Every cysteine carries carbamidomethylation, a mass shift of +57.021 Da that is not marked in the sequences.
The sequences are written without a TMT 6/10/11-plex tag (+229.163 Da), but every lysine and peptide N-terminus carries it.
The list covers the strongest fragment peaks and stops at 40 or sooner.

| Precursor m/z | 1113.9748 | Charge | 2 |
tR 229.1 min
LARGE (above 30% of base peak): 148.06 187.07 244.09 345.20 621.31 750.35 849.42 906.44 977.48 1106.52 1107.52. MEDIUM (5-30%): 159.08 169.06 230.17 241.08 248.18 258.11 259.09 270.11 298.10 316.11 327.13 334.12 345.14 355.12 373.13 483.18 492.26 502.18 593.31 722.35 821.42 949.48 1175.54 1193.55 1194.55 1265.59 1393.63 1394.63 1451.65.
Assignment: DFEEVGAESAEGAGEGEGEE [very high, 99%]
Modified residues: only the fixed ones; Precursor error: +2.8 ppm; Bonds covered: 12 of 19; Measured neutral mass: 2225.935 Da
Marked peaks:
  148.06 y1+
  159.08 int. SA
  169.06 int. EG-H2O
  187.07 int. EG
  230.17 intact tag
  244.09 int. GEG
  258.11 int. GAE
  259.09 y2-H2O+
  316.11 y3-H2O+
  334.12 y3+
  345.14 int. GAES
  345.20 b1+
  373.13 int. GEGE
  492.26 b2+
  502.18 y5-H2O+
  593.31 a3+
  621.31 b3+
  722.35 a4+
  750.35 b4+
  821.42 a5+
  849.42 b5+
  906.44 b6+
  949.48 a7+
  977.48 b7+
  1106.52 b8+
  1107.52 b8+ iso1
  1175.54 b9-H2O+
  1193.55 b9+
  1194.55 b9+ iso1
  1393.63 b11+
  1394.63 b11+ iso1

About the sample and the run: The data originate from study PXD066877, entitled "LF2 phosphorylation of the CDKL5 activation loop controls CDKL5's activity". Sample organism: Chlamydomonas reinhardtii. Recorded for this sample: method: TMT 6-plex, Q Exactive Plus. The protease here was trypsin. Peptides were fragmented with HCD.